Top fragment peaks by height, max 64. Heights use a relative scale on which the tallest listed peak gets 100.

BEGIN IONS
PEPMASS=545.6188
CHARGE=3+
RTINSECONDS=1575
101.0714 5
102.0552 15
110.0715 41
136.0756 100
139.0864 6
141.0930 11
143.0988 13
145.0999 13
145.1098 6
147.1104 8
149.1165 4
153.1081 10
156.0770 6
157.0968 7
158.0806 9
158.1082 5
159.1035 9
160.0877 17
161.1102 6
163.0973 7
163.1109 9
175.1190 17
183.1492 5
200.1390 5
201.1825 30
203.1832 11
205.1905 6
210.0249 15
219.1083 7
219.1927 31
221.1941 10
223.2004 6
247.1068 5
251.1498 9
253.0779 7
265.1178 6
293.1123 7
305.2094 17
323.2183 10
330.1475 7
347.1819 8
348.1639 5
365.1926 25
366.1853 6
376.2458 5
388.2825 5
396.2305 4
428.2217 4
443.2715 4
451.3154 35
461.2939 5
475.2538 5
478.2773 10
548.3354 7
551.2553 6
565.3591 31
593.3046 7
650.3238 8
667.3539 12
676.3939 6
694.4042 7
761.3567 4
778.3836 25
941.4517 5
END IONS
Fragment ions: 451.3154 is y1 | 565.3591 is y2 | 694.4042 is y3 | 365.1926 is b3 | 478.2773 is b4 | 593.3046 is b5 | 650.3238 is b6 | 778.3836 is b7 | 941.4517 is b8 | 548.3354 is y2-NH3 | 676.3939 is y3-H2O | 347.1819 is b3-H2O | 348.1639 is b3-NH3 | 761.3567 is b7-NH3 | 200.1390 is a2 | 251.1498 is LH internal | 265.1178 is YE-CO internal | 293.1123 is YE internal | 101.0714 is immonium Q | 102.0552 is immonium E | 110.0715 is immonium H | 136.0756 is immonium Y
Top hit: NLHIDGQYENK[iTRAQ8plex]
Estimated confidence: 99%
Chemical formula: C64[13C]7H111N20[15N]O23
Intensity explained: 49%
Cleavages seen: 8 of 10

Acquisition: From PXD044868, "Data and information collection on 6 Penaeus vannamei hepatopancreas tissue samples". In terms of species, the sample is from Penaeus vannamei. Sample conditions: material: hepatopancreas; treatment: white spot syndrome virus infection; time: 12 h post infection. Proteolysis was carried out with trypsin. Analysis was carried out on Q Exactive HF.